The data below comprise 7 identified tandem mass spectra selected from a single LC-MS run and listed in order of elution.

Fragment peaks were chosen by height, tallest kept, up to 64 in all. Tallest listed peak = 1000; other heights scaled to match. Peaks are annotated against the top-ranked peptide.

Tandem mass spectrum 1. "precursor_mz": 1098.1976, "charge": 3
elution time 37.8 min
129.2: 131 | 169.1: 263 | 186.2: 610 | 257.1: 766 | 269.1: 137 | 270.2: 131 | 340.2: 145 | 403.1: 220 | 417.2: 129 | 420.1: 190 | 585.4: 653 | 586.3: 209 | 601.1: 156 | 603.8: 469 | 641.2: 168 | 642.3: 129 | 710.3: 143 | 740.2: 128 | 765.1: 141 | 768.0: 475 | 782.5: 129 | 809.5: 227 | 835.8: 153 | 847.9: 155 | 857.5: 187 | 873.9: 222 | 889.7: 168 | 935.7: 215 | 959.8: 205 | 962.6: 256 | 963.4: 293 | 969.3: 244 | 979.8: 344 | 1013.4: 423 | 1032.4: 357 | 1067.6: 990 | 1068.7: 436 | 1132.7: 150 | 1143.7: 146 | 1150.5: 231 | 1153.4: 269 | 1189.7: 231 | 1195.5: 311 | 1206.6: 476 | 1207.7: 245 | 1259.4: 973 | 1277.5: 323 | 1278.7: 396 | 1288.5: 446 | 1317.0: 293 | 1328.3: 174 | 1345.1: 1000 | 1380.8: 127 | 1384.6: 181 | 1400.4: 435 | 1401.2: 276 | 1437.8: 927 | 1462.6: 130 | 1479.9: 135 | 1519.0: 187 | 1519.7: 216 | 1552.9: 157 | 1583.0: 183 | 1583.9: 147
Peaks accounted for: 1345.1 y28++, 1067.6 y21++, 1259.4 y25++, 257.1 b3+, 585.4 y5+, 186.2 b2+, 1206.6 y11+, 603.8 y11++, 1277.5 y12+, 1153.4 y23++, 169.1 b2-NH3+, 962.6 y19++, 1207.7 y11+ iso1, 809.5 y7+, 403.1 b4-NH3+, 586.3 y5+ iso1, 420.1 b4+, 1519.0 y31++, 129.2 b3++ or y1-H2O+
Possible sequences:
#1 NAAYGQGGGPDGNPLGGVQPHAAPGNESHPVLEK - high

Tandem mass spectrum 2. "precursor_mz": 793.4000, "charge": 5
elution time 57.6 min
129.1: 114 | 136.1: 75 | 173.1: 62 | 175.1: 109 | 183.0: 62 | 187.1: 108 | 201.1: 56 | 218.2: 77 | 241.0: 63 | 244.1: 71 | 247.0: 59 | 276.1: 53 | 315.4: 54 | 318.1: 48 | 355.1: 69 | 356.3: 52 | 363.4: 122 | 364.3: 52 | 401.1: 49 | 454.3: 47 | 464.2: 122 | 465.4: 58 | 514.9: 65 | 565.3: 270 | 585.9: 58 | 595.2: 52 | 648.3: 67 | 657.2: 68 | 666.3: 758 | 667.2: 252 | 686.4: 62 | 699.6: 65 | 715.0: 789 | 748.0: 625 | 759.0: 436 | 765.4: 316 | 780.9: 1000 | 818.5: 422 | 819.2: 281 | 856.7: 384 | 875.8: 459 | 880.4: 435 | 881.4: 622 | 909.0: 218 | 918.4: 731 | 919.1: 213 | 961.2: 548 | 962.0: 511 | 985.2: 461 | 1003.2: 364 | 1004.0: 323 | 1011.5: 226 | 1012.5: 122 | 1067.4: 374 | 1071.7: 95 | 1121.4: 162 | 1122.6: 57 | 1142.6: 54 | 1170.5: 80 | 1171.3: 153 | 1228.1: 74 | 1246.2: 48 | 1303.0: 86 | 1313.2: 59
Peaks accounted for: 780.9 b21+++, 715.0 b19+++, 666.3 y6+, 918.4 b26+++, 748.0 b20+++, 961.2 b27+++, 985.2 b28+++, 875.8 b25+++, 759.0 b14++, 880.4 y8+, 818.5 b22+++, 856.7 b24+++, 1003.2 b18++, 765.4 y7+, 565.3 y5+, 667.2 y6+ iso1, 1011.5 y9+, 1121.4 b20++, 464.2 y4+, 363.4 y3+, 1012.5 y9+ iso1, 175.1 y1+, 1071.7 b19++, 1170.5 b21++ or b10-H2O+, 136.1 immonium Y, 648.3 y6-H2O+, 276.1 y2+, 318.1 b5++
Possible sequences:
#1 TFRTERPVNSAAVSPIYDHVVLGGGQEAMDVTTTSTR - very high

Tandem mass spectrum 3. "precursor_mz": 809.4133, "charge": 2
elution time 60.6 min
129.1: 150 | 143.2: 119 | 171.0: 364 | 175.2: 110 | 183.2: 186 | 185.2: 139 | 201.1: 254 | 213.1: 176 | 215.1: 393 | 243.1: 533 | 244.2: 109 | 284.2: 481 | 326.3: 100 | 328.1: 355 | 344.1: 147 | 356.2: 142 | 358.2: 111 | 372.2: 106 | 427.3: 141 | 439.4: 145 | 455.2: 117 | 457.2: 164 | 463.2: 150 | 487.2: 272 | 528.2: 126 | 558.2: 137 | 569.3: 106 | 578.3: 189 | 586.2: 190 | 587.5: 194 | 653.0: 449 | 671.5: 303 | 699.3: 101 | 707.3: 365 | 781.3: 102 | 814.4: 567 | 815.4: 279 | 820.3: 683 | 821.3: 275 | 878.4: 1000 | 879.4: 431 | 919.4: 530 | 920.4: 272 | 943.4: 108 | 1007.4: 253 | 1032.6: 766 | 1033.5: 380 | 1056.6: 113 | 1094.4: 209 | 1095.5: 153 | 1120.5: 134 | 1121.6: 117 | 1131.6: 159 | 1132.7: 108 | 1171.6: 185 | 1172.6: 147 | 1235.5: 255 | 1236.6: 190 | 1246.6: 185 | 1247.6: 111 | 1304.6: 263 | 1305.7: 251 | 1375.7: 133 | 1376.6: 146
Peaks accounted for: 1032.6 y9+, 820.3 y7+, 243.1 b2+, 919.4 y8+, 215.1 a2+, 1033.5 y9+ iso1, 707.3 y6+, 821.3 y7+ iso1, 487.2 b4+, 920.4 y8+ iso1, 586.2 b5+, 578.3 y5+, 1246.6 y11+, 1131.6 y10+, 129.1 y1-H2O+, 463.2 y4+, 344.1 a3+, 558.2 a5+, 1375.7 y12+, 1247.6 y11+ iso1, 1132.7 y10+ iso1, 372.2 b3+, 699.3 b6+
Possible sequences:
#1 LEEDVLVLEDQTSK - very high

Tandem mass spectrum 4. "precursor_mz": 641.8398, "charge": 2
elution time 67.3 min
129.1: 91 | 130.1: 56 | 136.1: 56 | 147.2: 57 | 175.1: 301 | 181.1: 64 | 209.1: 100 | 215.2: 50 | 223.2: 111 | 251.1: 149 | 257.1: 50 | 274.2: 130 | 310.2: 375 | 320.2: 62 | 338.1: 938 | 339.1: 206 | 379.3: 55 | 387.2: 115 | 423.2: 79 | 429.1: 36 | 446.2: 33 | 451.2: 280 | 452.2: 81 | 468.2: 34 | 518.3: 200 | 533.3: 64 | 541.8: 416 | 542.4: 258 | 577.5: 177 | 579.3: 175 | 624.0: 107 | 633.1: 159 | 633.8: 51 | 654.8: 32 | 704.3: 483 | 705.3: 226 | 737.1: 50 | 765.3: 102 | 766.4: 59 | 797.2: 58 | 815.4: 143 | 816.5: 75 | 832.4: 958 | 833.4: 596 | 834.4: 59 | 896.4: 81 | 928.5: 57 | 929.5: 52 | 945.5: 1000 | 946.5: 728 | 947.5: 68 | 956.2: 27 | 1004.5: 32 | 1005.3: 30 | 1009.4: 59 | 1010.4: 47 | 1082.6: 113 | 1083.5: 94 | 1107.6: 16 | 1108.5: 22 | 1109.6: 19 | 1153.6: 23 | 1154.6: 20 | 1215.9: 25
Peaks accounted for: 945.5 y7+, 832.4 y6+, 338.1 b3+, 946.5 y7+ iso1, 833.4 y6+ iso1, 704.3 y5+, 541.8 y8++, 310.2 a3+, 175.1 y1+, 451.2 b4+, 705.3 y5+ iso1, 518.3 y4+, 577.5 y9++, 579.3 b5+, 633.1 precursor-H2O++, 815.4 y6-NH3+, 274.2 y2+, 387.2 y3+, 1082.6 y8+, 765.3 b6+, 1083.5 y8+ iso1, 896.4 b7+, 452.2 b4+ iso1, 423.2 a4+, 816.5 y6-NH3+ iso1, 320.2 b3-H2O+, 766.4 b6+ iso1, 1009.4 b8+, 928.5 y7-NH3+, 257.1 y2-NH3+, 1010.4 b8+ iso1, 1153.6 y9+, 1108.5 b9+, 1154.6 y9+ iso1, 1109.6 b9+ iso1
Possible sequences:
#1 (ac)-SAHLQWMIVR - very high

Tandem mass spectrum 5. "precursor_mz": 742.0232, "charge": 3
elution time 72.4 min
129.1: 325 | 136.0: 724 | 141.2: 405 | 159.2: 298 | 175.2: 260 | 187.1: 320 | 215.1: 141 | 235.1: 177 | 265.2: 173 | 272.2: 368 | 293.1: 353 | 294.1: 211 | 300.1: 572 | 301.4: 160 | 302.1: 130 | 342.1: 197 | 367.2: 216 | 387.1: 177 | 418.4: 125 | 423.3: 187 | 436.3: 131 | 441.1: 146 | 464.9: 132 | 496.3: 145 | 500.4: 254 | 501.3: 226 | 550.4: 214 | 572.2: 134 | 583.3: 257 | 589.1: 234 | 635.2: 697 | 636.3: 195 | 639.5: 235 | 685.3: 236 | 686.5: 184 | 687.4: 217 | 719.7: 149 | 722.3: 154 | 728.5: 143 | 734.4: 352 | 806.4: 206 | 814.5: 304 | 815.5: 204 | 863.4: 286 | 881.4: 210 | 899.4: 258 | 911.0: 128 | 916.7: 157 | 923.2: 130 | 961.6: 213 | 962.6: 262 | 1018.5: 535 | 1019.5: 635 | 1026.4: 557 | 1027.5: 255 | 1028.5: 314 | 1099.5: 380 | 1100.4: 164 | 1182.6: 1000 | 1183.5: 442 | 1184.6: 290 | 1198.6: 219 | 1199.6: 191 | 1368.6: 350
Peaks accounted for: 136.0 immonium Y, 635.2 y5+, 1026.4 y8+, 1099.5 b11+, 734.4 y6+, 129.1 b2+, 1028.5 b10+, 863.4 y7+, 1027.5 y8+ iso1, 1198.6 b12+, 550.4 b11++, 294.1 y2+, 881.4 b9+, 806.4 b8-H2O+, 636.3 y5+ iso1, 1199.6 b12+ iso1, 423.3 y3+, 1100.4 b11+ iso1, 441.1 b9++
Possible sequences:
#1 AGQDTHTIGFAVYEVPDEFK - very high

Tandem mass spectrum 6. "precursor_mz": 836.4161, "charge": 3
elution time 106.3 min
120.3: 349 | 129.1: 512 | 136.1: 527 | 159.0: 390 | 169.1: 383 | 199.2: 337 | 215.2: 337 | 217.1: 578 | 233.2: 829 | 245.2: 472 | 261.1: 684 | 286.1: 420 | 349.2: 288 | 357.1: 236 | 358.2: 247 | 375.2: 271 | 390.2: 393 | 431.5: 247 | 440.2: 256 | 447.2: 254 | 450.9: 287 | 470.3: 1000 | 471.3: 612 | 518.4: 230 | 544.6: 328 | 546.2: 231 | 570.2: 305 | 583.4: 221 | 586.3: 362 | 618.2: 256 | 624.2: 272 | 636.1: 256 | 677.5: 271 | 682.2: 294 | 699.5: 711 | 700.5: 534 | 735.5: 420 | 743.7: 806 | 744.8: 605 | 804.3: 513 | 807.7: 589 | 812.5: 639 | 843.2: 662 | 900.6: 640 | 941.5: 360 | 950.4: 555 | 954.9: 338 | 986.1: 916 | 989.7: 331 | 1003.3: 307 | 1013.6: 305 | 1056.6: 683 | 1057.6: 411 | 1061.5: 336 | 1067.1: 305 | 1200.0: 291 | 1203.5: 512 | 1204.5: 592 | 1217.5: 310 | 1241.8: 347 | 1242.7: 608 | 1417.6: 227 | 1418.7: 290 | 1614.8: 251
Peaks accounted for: 233.2 a2+, 261.1 b2+, 1056.6 y8+, 843.2 y14++, 900.6 y15++, 807.7 y13++, 950.4 y16++, 136.1 immonium Y, 804.3 y6+, 1203.5 y9+, 1057.6 y8+ iso1, 390.2 y3+, 159.0 immonium W, 120.3 immonium F, 1067.1 y18++, 375.2 b3+, 618.2 y5+, 358.2 b3-NH3+, 357.1 b3-H2O+, 546.2 b10++, 1417.6 y11+
Possible sequences:
#1 LFNYAVDAPVTLFHDWVESQR - high

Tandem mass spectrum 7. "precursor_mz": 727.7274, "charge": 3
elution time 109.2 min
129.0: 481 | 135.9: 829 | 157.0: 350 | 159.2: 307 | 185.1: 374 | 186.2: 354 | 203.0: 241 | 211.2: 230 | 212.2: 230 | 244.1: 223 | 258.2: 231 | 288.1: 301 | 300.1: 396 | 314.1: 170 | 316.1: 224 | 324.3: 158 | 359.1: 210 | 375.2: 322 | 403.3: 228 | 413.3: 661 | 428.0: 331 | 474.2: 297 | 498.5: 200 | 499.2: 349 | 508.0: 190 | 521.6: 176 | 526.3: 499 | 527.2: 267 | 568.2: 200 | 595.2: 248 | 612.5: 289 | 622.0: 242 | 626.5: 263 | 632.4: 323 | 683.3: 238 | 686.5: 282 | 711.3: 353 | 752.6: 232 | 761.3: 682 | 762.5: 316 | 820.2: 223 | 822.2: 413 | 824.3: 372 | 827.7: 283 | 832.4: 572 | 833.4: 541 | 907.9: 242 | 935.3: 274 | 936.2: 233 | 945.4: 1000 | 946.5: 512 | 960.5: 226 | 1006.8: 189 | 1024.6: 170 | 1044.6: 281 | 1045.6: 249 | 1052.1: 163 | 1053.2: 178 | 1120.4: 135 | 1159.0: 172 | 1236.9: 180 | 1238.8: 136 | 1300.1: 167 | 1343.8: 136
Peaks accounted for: 945.4 y9+, 761.3 y7+, 413.3 b4+, 832.4 y8+, 946.5 y9+ iso1, 526.3 b5+, 129.0 y1-H2O+, 300.1 b3+, 711.3 b14++, 632.4 y6+, 375.2 y3+, 474.2 y4+, 1044.6 y10+, 203.0 b2+, 960.5 b19++, 244.1 y2-H2O+, 1024.6 b10+, 1343.8 y13+
Possible sequences:
#1 SDPILPNTDAIVLAESAVLDK - very high

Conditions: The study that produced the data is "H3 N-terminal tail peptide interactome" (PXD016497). Organism(s): Xenopus laevis. The sample: material: egg extract; extract: biotinylated H3.3 N-terminal tail peptide pull-down, streptavidin beads. Proteins were proteolysed with trypsin. Instrument used: Orbitrap Fusion. Fragmentation used: HCD. Low-resolution MS/MS; allow 0.5 m/z on fragment masses.